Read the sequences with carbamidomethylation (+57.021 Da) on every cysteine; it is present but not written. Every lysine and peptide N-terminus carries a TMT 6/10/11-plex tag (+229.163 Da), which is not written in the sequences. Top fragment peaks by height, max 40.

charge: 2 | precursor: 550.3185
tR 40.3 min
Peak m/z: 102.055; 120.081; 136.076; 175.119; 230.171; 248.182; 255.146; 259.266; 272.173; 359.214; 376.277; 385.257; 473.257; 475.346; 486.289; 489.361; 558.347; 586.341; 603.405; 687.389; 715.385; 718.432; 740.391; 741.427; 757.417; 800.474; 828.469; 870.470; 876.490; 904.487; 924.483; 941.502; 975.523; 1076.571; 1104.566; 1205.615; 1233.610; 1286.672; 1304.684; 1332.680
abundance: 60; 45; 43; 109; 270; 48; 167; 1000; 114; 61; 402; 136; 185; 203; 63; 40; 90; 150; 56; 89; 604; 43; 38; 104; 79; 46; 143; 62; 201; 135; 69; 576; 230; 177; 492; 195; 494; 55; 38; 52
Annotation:
- immonium E, 102.055
- y(1), 175.119
- whole tag, 230.171
- y(2)-17, 255.146
- y(2), 272.173
- b(1), 359.214
- y(3), 385.257
- b(2), 473.257
- a(3), 558.347
- b(3), 586.341
- a(4), 687.389
- b(4), 715.385
- y(6), 741.427
- a(5), 800.474
- b(5), 828.469
Interpretation: ENIEIPR (99%)
Calculated mass: 1098.6236 Da; Precursor mass error: -1.1 ppm; Cleavages seen: 6 of 6; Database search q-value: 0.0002; Organism: Bacillus subtilis

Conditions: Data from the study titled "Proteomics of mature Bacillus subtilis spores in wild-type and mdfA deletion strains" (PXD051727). Sample organism: Bacillus subtilis PY79. The sample: strain: PY79; material: mature spores; extract: high pH reversed-phase peptide fraction; fraction: 1. Protease for the digest: trypsin. Instrument = Orbitrap Fusion.